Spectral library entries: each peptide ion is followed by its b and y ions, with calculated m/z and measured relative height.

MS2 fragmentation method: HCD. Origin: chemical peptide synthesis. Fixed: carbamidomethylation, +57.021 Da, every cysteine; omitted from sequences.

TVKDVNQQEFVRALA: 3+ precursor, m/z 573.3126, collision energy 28
201.123 27 b2
203.139 7 y2
329.182 6 b6++
329.218 3 b3
338.711 6 y6++
393.211 30 b7++
430.277 26 y4
444.245 13 b4
457.241 20 b8++
467.261 5 y8++
521.762 13 b9++
529.346 42 y5
531.291 4 y9++
543.314 20 b5
676.414 100 y6
722.881 8 b12++
758.399 33 b13++
759.407 38 y13++
785.415 16 b7
805.457 91 y7
814.941 6 b14++
913.474 5 b8
933.515 28 y8
1042.516 4 b9

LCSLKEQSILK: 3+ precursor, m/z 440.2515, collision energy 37
147.113 100 y1
187.144 1 y3++
260.197 71 y2
274.122 19 b2
361.154 28 b3
373.281 10 y3
423.258 21 y7++
430.221 3 b7++
460.313 23 y4
474.238 5 b4
479.800 5 y8++
523.316 12 y9++
588.372 19 y5
603.332 10 y10++
717.414 60 y6
731.376 5 b6
845.509 44 y7
859.434 2 b7
946.466 7 b8
958.593 10 y8
1045.625 3 y9
1059.550 1 b9

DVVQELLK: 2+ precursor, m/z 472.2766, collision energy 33
147.113 14 y1
215.103 37 b2
260.197 11 y2
314.171 2 b3
365.229 4 y6++
373.281 12 y3
502.324 21 y4
630.382 42 y5
729.451 100 y6
828.519 2 y7

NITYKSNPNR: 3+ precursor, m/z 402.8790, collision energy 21
193.611 3 y3++
228.134 8 b2
358.196 9 y6++
386.215 6 y3
439.728 12 y7++
490.251 100 y8++
500.258 2 y4
546.793 4 y9++
587.290 8 y5
715.385 4 y6

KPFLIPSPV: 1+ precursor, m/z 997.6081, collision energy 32
215.139 14 y2
226.155 10 b2
302.171 2 y3
373.223 10 b3
399.224 11 y4
486.307 26 b4
512.308 4 y5
599.392 100 b5
696.444 4 b6
783.476 8 b7
869.513 1 y8

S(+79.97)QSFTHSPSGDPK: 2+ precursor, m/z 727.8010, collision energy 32
147.113 7 y1
244.166 100 y2
296.064 2 b2
383.096 1 b3
536.757 1 y10++
580.273 3 y11++
600.299 9 y6
644.302 1 y12++
687.331 9 y7
768.271 1 b6
824.390 6 y8
855.303 3 b7
925.437 6 y9
1072.506 4 y10
1159.538 2 y11
1211.437 11 b11

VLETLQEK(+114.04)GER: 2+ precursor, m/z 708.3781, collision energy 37
175.119 25 y1
213.160 64 b2
304.162 5 y2
342.202 11 b3
361.183 30 y3
430.715 1 y6++
443.250 8 b4
487.257 2 y7++
537.781 1 y8++
556.334 1 b5
603.321 46 y4
732.363 56 y5
860.422 100 y6
973.506 61 y7
1074.554 90 y8
1203.596 91 y9
1316.680 10 y10